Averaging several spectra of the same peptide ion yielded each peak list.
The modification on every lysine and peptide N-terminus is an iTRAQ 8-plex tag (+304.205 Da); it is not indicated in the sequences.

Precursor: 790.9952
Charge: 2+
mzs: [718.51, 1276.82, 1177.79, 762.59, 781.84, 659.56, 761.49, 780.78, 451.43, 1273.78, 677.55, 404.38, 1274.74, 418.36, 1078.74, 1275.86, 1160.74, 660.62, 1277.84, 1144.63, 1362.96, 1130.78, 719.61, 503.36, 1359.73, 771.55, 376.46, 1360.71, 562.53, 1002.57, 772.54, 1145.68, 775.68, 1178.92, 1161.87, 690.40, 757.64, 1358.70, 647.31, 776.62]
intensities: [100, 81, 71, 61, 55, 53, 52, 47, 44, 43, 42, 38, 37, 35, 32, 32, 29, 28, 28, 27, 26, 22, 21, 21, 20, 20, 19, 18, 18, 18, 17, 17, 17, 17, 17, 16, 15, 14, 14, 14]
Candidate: VVGSELIQK
Probability correct: 99%
Chemical formula: C57[13C]14H125N17[15N]2O20; Theoretical neutral mass: 1579.9759 Da; Share of listed intensity explained: 31%
Annotation:
y1	451.43
y7	1078.74
y8	1177.79
b1	404.38
b2	503.36
b7	1002.57
b8	1130.78
y2-NH3	562.53
y8-NH3	1160.74
a1	376.46
p-H2O 2+	781.84
y8-NH3 iso1	1161.87
y8 iso1	1178.92

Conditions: Material from Arabidopsis thaliana was analysed. Fragmentation mode: CID. Fragments were measured at unit resolution, so match them within 0.5 m/z.